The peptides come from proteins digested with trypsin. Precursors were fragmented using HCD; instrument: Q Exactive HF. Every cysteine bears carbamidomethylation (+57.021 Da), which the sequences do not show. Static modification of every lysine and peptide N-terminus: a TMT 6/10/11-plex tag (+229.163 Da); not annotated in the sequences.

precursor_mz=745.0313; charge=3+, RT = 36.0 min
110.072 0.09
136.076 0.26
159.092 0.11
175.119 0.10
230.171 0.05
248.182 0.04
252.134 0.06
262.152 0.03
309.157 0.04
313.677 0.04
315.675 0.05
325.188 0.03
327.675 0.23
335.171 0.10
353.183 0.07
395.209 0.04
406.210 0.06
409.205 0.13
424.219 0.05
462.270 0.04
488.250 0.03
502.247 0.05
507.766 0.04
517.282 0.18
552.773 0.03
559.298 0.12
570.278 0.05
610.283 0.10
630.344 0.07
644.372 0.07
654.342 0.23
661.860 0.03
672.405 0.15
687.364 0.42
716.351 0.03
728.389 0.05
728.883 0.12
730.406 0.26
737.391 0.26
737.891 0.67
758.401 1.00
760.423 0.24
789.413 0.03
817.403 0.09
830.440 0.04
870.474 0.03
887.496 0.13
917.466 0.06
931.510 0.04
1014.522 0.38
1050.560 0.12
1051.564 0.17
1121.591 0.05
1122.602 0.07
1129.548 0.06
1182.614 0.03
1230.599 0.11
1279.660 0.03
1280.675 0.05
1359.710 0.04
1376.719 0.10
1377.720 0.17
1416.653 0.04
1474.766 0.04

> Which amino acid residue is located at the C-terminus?
Arginine, symbol R.

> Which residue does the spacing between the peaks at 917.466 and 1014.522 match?
The observed gap, 97.056, agrees with the residue mass of proline (P), 97.053.

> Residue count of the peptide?
Peptide length = 17 residues.

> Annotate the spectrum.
[(175.119, "y1"), (644.372, "y5"), (830.440, "y7"), (917.466, "y8"), (1014.522, "y9"), (507.766, "y9++"), (1129.548, "y10"), (1230.599, "y11"), (517.282, "b3"), (654.342, "b4"), (327.675, "b4++"), (817.403, "b5"), (409.205, "b5++"), (502.247, "b6++"), (552.773, "b7++"), (610.283, "b8++"), (789.413, "a5"), (110.072, "imm H"), (136.076, "imm Y"), (159.092, "imm W"), (230.171, "whole tag")]

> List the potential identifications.
TADHYWTDPSADELVQR - confident
Further peaks fit a co-eluting peptide: NTNAGAPPGTAYQSPLSLSR [z=3] - y2 262.152, y4 462.270, b4 630.344, y6 672.405, b5 687.364, b6 758.401, y8 887.496, y9 1050.560, y10 1121.591, y12 1279.660, y13 1376.719